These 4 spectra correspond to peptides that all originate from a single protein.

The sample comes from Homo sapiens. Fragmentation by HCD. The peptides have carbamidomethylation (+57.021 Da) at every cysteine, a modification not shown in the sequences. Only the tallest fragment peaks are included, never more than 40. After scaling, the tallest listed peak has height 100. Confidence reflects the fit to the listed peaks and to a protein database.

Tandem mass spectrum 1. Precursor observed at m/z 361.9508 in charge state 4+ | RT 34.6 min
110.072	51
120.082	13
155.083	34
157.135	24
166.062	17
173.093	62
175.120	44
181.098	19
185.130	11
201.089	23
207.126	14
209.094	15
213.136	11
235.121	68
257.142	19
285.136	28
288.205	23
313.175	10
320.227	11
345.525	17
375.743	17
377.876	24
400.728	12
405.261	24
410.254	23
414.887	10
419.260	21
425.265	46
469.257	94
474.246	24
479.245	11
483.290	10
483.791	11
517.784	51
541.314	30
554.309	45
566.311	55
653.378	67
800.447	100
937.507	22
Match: LAEPPHFVEHIR
How sure: almost certain, 99%
What each peak is:
110.072	51	immonium H
120.082	13	immonium F
155.083	34	unknown
157.135	24	a2
166.062	17	unknown
173.093	62	internal-AE-CO
175.120	44	y1
181.098	19	unknown
185.130	11	b2
201.089	23	internal-AE
207.126	14	internal-PH-CO
209.094	15	unknown
213.136	11	y3^2
235.121	68	internal-PH
257.142	19	internal-HF-CO
285.136	28	internal-HF
288.205	23	y2
313.175	10	y7^3
320.227	11	unknown
345.525	17	y8^3
375.743	17	unknown
377.876	24	y9^3
400.728	12	y6^2
405.261	24	unknown
410.254	23	unknown
414.887	10	unknown
419.260	21	unknown
425.265	46	y3
469.257	94	y7^2
474.246	24	unknown
479.245	11	internal-PPHF
483.290	10	unknown
483.791	11	unknown
517.784	51	y8^2
541.314	30	unknown
554.309	45	y4
566.311	55	y9^2
653.378	67	y5
800.447	100	y6
937.507	22	y7

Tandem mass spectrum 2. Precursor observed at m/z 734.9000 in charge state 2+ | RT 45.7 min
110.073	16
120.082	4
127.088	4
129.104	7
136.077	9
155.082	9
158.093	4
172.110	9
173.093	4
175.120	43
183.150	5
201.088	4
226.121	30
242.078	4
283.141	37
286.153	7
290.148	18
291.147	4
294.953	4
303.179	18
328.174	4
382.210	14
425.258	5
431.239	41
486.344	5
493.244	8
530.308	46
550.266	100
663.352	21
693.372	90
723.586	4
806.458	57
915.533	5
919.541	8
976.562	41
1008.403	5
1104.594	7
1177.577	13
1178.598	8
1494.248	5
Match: [Gln->pyro-Glu]-QVGPQGLLYVQQR
How sure: highly likely, 90%
What each peak is:
110.073	16	unknown
120.082	4	unknown
127.088	4	internal-GP-CO
129.104	7	unknown
136.077	9	immonium Y
155.082	9	internal-GP
158.093	4	y1-NH3
172.110	9	unknown
173.093	4	unknown
175.120	43	y1
183.150	5	unknown
201.088	4	unknown
226.121	30	internal-PQ
242.078	4	unknown
283.141	37	internal-GPQ
286.153	7	y2-NH3
290.148	18	unknown
291.147	4	unknown
294.953	4	unknown
303.179	18	y2
328.174	4	unknown
382.210	14	internal-VGPQ
425.258	5	unknown
431.239	41	y3
486.344	5	unknown
493.244	8	b5
530.308	46	y4
550.266	100	b6
663.352	21	b7
693.372	90	y5
723.586	4	unknown
806.458	57	y6
915.533	5	unknown
919.541	8	y7
976.562	41	y8
1008.403	5	unknown
1104.594	7	unknown
1177.577	13	unknown
1178.598	8	unknown
1494.248	5	unknown

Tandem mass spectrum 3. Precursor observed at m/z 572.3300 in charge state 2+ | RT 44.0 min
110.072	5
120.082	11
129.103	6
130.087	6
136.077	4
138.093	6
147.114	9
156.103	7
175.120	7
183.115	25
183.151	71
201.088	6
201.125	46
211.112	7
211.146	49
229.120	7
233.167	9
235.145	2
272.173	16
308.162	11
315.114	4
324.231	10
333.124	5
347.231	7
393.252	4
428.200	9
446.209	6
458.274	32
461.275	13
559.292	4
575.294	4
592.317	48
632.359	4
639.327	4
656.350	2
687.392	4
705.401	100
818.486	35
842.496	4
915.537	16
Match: EVPLIMNSIK
How sure: almost certain, 99%
What each peak is:
110.072	5	unknown
120.082	11	unknown
129.103	6	y1-H2O
130.087	6	y1-NH3
136.077	4	unknown
138.093	6	unknown
147.114	9	y1
156.103	7	unknown
175.120	7	unknown
183.115	25	unknown
183.151	71	internal-PL-CO
201.088	6	unknown
201.125	46	a2
211.112	7	b2-H2O
211.146	49	internal-PL
229.120	7	b2
233.167	9	unknown
235.145	2	unknown
272.173	16	unknown
308.162	11	b3-H2O
315.114	4	internal-MNS-H2O
324.231	10	internal-PLI
333.124	5	internal-MNS
347.231	7	y3
393.252	4	unknown
428.200	9	unknown
446.209	6	internal-IMNS
458.274	32	y8^2
461.275	13	y4
559.292	4	unknown
575.294	4	y5-NH3
592.317	48	y5
632.359	4	unknown
639.327	4	unknown
656.350	2	internal-PLIMNS
687.392	4	y6-H2O
705.401	100	y6
818.486	35	y7
842.496	4	unknown
915.537	16	y8

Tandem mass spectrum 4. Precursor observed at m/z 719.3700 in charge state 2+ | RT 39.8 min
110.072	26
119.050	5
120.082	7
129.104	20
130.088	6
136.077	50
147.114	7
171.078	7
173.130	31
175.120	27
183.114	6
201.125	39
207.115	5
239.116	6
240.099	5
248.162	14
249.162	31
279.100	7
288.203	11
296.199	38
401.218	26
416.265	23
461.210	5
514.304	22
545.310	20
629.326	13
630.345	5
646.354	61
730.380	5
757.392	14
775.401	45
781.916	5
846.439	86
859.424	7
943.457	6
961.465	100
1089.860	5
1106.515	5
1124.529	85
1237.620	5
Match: ISIYDAETEQLR
How sure: almost certain, 99%
What each peak is:
110.072	26	unknown
119.050	5	unknown
120.082	7	unknown
129.104	20	unknown
130.088	6	unknown
136.077	50	immonium Y
147.114	7	unknown
171.078	7	unknown
173.130	31	a2
175.120	27	y1
183.114	6	b2-H2O
201.125	39	b2
207.115	5	unknown
239.116	6	unknown
240.099	5	unknown
248.162	14	unknown
249.162	31	unknown
279.100	7	internal-YD
288.203	11	y2
296.199	38	b3-H2O
401.218	26	unknown
416.265	23	y3
461.210	5	unknown
514.304	22	unknown
545.310	20	y4
629.326	13	y5-NH3
630.345	5	unknown
646.354	61	y5
730.380	5	unknown
757.392	14	y6-H2O
775.401	45	y6
781.916	5	unknown
846.439	86	y7
859.424	7	unknown
943.457	6	y8-H2O
961.465	100	y8
1089.860	5	unknown
1106.515	5	y9-H2O
1124.529	85	y9
1237.620	5	y10

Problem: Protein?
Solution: Protein N-terminal asparagine amidohydrolase (NTAN1, Q96AB6).

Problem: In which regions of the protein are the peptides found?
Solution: QVGPQGLLYVQQR (40-52), EVPLIMNSIK (101-110), ISIYDAETEQLR (215-226), LAEPPHFVEHIR (258-269).

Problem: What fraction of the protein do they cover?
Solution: The peptides include 47 of the 310 residues of the protein (15%).